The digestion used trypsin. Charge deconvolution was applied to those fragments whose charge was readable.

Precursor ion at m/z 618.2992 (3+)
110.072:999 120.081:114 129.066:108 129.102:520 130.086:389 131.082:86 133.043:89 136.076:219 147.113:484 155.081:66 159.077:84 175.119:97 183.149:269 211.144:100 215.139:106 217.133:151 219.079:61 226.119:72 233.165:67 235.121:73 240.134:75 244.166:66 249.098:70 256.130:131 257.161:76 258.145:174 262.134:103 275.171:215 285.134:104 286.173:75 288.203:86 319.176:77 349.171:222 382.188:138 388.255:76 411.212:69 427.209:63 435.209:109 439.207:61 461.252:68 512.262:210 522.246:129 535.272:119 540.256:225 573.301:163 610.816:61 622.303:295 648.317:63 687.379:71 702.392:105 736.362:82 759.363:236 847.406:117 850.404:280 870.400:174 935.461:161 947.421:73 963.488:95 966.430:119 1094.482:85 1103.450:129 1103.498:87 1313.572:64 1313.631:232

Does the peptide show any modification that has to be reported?
No, nothing to report.

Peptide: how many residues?
Its length is 17 residues.

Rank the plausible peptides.
1) TGPFHPITDQHSSVSDK (prob. 0.99)

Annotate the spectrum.
110.072 imm H
129.102 y1-H2O
147.113 y1
130.086 y1-NH3
622.303 y6
183.149 int(PI-CO)
759.363 y7
1313.631 y12
540.256 b5
349.171 y3
512.262 a5
870.400 y8-NH3
382.188 int(PFH)
256.130 b3
522.246 b5-H2O
535.272 y5
120.081 imm F
435.209 y8-H2O^2
215.139 int(IT)
285.134 int(FH)
211.144 int(PI)
1103.498 y10
131.082 a2
159.077 b2
235.121 int(HP)
155.081 int(GP)
648.317 y12-H2O^2
439.207 int(GPFH)

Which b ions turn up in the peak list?
b2, b3 and b5.

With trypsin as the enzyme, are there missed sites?
There are none.

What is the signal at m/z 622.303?
m/z 622.303 represents y6, namely the last 6 residues (SSVSDK), charge 1+.

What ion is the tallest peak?
m/z 110.072 = imm H; the immonium ion of histidine.